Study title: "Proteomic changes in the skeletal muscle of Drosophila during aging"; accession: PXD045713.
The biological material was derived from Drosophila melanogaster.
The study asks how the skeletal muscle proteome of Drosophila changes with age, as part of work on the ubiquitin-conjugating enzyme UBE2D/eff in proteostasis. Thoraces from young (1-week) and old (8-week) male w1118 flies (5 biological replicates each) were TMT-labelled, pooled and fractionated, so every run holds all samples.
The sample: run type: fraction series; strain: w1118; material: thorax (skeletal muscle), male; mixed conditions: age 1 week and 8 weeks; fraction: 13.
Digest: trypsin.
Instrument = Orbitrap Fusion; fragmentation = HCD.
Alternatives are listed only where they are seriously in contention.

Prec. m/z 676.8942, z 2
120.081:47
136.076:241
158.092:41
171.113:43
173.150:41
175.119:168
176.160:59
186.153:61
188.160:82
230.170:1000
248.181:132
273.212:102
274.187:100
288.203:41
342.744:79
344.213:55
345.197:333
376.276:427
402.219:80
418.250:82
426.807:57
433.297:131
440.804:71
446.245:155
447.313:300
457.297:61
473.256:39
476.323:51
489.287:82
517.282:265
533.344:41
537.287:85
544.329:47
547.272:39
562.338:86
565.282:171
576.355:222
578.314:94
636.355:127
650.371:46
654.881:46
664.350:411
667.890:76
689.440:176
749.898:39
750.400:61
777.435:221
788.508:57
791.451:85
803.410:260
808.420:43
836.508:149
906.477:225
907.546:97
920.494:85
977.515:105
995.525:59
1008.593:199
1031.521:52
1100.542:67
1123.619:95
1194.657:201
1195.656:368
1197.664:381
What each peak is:
y1	376.28
y2	447.31
y3	576.36
y4	689.44
y5	836.51
y6	907.55
y7	1008.59
b1	345.20
b2	446.25
b3	517.28
b4	664.35
b5	777.44
b6	906.48
b7	977.52
a2	418.25
a3	489.29
a4	636.36
precursor-H2O^2	667.89
imm F	120.08
intact tag	230.17
Likeliest peptide: (+229.16)-DTAFIEAK(+229.16)
Posterior probability: 99%
PTMs: a TMT 6/10/11-plex tag on the N-terminus and a TMT 6/10/11-plex tag on K8
Share of listed intensity explained: 53%
Bonds covered: 7 of 7
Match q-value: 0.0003
Protein match: Protein bark beetle (bark, M9NDE3)
Residues: 1760-1767
Protein's organism: Drosophila melanogaster
Neutral mass: 1351.774 Da